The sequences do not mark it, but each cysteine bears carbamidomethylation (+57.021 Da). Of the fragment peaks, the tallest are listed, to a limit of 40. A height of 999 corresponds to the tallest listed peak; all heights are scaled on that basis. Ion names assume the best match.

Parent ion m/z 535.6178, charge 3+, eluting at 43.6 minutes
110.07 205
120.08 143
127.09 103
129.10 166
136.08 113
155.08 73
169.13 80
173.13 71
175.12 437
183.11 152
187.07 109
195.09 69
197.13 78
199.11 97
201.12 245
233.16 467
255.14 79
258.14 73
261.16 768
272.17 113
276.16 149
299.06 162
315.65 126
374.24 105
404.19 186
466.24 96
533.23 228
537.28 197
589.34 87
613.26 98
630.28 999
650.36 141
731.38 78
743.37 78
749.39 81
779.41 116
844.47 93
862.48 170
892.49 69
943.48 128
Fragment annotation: imm H 110.07 | a2 127.09 | b2 155.08 | SL-28 internal 173.13 | y1 175.12 | SL-18 internal 183.11 | GH internal 195.09 | PT internal 199.11 | SL internal 201.12 | y5^2 315.65 | y3 404.19 | y4 533.23 | y5-17 613.26 | y5 630.28 | b8-18 731.38 | y6 743.37 | b8 749.39 | b9-18 844.47 | b9 862.48 | y8 943.48
Assignment: GPTLGHVSLLPENDR
Probability: 99%
Calculated monoisotopic mass: 1603.8318 Da; Precursor error: -0.2 ppm; Bonds covered: 8 of 14; Taxon: Homo sapiens; Observed mass: 1603.832 Da; Order taken from the database: G1-P2, T3-V7, N13-D14

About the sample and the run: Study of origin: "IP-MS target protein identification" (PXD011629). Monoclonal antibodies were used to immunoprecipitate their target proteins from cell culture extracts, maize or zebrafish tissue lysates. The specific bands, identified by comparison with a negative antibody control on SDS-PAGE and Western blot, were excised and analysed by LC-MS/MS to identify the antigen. Conditions of this sample: material: SDS-PAGE gel band of immunoprecipitate; treatment: immunoprecipitation with monoclonal antibody; extract: antibody pull-down, in-gel digest. Peptides were generated by digestion with trypsin. Tandem mass spectra were obtained by HCD.